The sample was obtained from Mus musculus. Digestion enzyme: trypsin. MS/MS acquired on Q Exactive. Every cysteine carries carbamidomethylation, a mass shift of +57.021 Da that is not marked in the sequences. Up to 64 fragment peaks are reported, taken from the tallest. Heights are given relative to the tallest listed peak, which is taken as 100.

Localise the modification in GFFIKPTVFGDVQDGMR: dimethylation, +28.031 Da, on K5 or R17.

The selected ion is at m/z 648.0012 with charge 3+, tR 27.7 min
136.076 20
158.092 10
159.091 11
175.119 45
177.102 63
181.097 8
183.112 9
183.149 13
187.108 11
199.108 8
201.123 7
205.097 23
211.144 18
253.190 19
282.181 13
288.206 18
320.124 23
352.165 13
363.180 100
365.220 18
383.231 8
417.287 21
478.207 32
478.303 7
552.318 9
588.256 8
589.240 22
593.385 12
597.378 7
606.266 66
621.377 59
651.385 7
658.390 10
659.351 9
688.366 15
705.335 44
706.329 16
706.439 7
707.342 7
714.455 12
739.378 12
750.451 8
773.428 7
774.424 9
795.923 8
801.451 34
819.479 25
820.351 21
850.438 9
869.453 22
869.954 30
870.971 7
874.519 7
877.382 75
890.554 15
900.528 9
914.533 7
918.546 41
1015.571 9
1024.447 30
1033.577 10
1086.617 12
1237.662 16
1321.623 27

Agreement with y3 at 363.180, y5 at 606.266 and y8 at 877.382 is found for K5 but not for R17. The site turns out to be K5: GFFIK[Dimethyl]PTVFGDVQDGMR.

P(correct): 90%
Fragment assignments: 363.180 -> y3, 877.382 -> y8, 606.266 -> y5, 177.102 -> a2, 621.377 -> b5, 175.119 -> y1, 705.335 -> y6, 918.546 -> b8, 478.207 -> y4, 869.954 -> y15^2 isotope, 1024.447 -> y9, 1321.623 -> y12, 819.479 -> b7, 320.124 -> int. FGD, 205.097 -> b2, 869.453 -> y15^2, 589.240 -> y5-NH3, 417.287 -> int. FIK[Dimethyl], 1237.662 -> b11, 890.554 -> a8, 352.165 -> b3, 739.378 -> y13^2, 593.385 -> a5, 158.092 -> y1-NH3, 183.112 -> int. TV-H2O, 900.528 -> b8-H2O, 199.108 -> int. PT, 795.923 -> y14^2, 588.256 -> y5-H2O, 181.097 -> int. PT-H2O, 201.123 -> int. TV